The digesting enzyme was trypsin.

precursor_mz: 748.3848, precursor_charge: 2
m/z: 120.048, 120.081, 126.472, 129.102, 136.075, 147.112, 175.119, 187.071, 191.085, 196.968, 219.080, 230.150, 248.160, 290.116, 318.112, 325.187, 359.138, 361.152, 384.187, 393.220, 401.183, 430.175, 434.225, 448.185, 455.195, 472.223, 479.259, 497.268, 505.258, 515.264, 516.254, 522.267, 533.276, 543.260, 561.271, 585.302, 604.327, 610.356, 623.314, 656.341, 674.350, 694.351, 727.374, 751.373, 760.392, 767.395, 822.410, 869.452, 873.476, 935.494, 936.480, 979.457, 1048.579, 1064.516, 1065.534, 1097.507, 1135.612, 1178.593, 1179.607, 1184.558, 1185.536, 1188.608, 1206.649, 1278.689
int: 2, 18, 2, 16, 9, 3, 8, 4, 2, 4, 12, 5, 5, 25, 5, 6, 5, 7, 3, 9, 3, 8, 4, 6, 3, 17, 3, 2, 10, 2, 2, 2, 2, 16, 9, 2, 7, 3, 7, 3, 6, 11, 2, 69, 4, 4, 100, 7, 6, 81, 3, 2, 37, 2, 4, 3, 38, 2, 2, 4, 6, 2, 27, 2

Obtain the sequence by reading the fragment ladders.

Taking the precursor at m/z 748.3848 with its charge of 2+, we get a neutral mass of 1494.755 Da.

y series from the C-terminal end, starting value H2O + H+ (19.018):
y1 175.119: +156.101 = R
y3 393.220: +218.101 = maybe A + F; order not shown
y4 522.267: +129.047 = E
y5 623.314: +101.047 = T
y6 694.351: +71.037 = A
y7 751.373: +57.022 = G
y8 822.410: +71.037 = A
y9 935.494: +113.084 = L/I
y10 1048.579: +113.085 = L/I
y11 1135.612: +87.033 = S
y12 1206.649: +71.037 = A
Beyond the last y ion, up to the whole peptide (MH+): 289.11 = an unassigned stretch

The b series is read from the N-terminus and starts from a proton (1.007):
b 290.116: +289.109 = an unassigned stretch
b 361.152: +71.036 = A
b 448.185: +87.033 = S
b 561.271: +113.086 = L/I
b 674.350: +113.079 = L/I

So far the sequence reads <gap 289.109>ASLLAGATE<gap 218.101>R, with masses in place of the unread parts. Read L as L or I.

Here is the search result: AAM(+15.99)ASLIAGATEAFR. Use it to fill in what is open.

289.109 Da is AAM(+15.99), whose residues add up to 289.110.
218.101 Da is AF, whose residues add up to 218.106.
Its calculated mass is 1494.750 Da, and the precursor gives 1494.755.

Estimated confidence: confident
Peak identities:
Imm-F: 120.08
y1: 175.12
internal-AM(+15.99)-CO: 191.09
internal-AM(+15.99): 219.08
b3: 290.12
b4: 361.15
b5-CH4SO: 384.19
y3: 393.22
b5-H2O: 430.18
b5: 448.19
b6-CH4SO: 497.27
y4: 522.27
a6: 533.28
b6-H2O: 543.26
b6: 561.27
b7-CH4SO: 610.36
y5: 623.31
b7-H2O: 656.34
b7: 674.35
y6: 694.35
b8-H2O: 727.37
y7: 751.37
y8: 822.41
y9: 935.49
y10: 1048.58
y11: 1135.61
y12: 1206.65
Likely also present: TKYPSFSFVGEETYVAGETK, charge 3, m/z 747.36; its peaks: y1 147.11, b2 230.15, y2 248.16, y4 434.23, y5 505.26, y6 604.33, y7 767.40